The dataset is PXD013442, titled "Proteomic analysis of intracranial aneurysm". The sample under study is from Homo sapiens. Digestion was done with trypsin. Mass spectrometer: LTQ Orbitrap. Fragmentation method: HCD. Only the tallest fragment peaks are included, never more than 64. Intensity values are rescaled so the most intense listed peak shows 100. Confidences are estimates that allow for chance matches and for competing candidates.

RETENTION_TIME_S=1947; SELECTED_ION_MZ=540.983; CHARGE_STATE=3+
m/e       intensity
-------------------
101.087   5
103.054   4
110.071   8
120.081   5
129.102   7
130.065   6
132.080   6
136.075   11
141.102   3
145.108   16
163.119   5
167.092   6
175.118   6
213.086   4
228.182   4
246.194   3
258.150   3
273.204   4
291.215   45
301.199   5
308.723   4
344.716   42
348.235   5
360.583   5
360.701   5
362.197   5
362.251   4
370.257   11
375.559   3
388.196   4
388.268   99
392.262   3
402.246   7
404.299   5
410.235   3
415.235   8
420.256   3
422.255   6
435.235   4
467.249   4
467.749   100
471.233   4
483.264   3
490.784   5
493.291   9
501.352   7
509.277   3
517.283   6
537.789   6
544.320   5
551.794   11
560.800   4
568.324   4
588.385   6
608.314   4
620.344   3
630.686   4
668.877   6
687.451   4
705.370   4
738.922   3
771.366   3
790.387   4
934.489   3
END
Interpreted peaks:
291.215  y_1
388.268  y_2
501.352  y_3
588.385  y_4
687.451  y_5
344.716  b_4(2+)
410.235  b_5(2+)
934.489  b_6
467.749  b_6(2+)
517.283  b_7(2+)
560.800  b_8(2+)
273.204  y_1-18
370.257  y_2-18
551.794  b_8-18(2+)
145.108  cleaved tag
Proposed peptide: (itraq4)-VK(itraq4)GDMDVSLPK(itraq4)
Certainty: moderate, 70%
Runners-up: (itraq4)-MK(itraq4)GDVDVSLPK(itraq4) (very low, 30%)
The fragments do not clearly separate these candidates.